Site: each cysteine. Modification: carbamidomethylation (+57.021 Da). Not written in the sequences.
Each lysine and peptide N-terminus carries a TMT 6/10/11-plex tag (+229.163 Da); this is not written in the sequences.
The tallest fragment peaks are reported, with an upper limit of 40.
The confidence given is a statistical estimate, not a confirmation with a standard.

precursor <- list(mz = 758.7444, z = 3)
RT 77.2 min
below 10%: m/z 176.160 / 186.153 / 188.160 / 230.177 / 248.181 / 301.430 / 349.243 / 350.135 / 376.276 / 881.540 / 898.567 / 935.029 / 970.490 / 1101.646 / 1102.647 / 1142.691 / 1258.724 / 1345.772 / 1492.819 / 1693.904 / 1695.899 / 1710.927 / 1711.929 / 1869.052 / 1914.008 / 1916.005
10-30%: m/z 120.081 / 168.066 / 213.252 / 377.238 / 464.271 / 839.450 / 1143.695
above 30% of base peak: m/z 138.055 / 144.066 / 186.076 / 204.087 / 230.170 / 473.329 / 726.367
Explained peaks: no ion series assigned
ID: no confident match
Neutral mass: 2273.211 Da

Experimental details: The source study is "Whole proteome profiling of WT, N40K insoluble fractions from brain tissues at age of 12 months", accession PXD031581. Organism: Mus musculus. Experimental condition: run type: fraction series; material: hippocampus; time: 12 months of age; extract: RIPA-insoluble fraction (8 M urea, 2% SDS); tmt mix: wild type and N40K transgenic; fraction: 33. For digestion, trypsin was used. Acquisition: HCD on Q Exactive HF.